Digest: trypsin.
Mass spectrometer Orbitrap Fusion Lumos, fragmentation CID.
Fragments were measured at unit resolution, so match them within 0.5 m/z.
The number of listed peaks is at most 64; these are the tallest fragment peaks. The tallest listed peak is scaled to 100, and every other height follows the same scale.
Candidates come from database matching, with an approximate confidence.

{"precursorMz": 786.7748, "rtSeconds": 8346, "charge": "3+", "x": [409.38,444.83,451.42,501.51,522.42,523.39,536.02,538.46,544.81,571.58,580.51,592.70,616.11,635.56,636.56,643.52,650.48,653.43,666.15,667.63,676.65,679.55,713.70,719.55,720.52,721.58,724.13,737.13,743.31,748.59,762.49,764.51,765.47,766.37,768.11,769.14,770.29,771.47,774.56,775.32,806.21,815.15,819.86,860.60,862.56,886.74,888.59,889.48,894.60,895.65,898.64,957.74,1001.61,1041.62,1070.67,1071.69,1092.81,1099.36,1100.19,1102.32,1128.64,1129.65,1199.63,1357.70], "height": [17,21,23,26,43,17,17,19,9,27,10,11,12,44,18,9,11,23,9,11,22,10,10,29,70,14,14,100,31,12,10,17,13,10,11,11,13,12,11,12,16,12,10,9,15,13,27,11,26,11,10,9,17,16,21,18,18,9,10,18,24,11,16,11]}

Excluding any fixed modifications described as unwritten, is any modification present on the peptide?
Yep: a TMTpro tag on the N-terminus.

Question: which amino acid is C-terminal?
Arginine, written R.

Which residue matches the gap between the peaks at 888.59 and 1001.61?
The spacing of 113.02 matches leucine or isoleucine (L/I), whose residue mass is 113.08.

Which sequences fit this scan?
  [+304.2071]-SSLGAPAISAASFLQDLIHR (prob. 99%)

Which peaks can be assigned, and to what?
451.42 a_2
538.46 y_4
571.58 b_10-H2O++
580.51 b_10++
616.11 b_11++
635.56 y_11++ or y_5-H2O
653.43 y_5
679.55 y_12++
720.52 b_5
721.58 b_5 13C
724.13 b_13-H2O++
764.51 y_6-NH3
860.60 a_7
888.59 b_7
889.48 b_7 13C
894.60 y_7
895.65 y_7 13C
1001.61 b_8
1041.62 y_8
1070.67 b_9-H2O
1092.81 b_19++
1128.64 y_9
1129.65 y_9 13C
1199.63 y_10
1357.70 y_12

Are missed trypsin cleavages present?
Count: 0.

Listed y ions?
y4, y5, y7, y8, y9, y10 and y12.

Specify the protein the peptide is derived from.
Metal cation symporter ZIP14 (SLC39A14, Q15043), residues 31 to 50.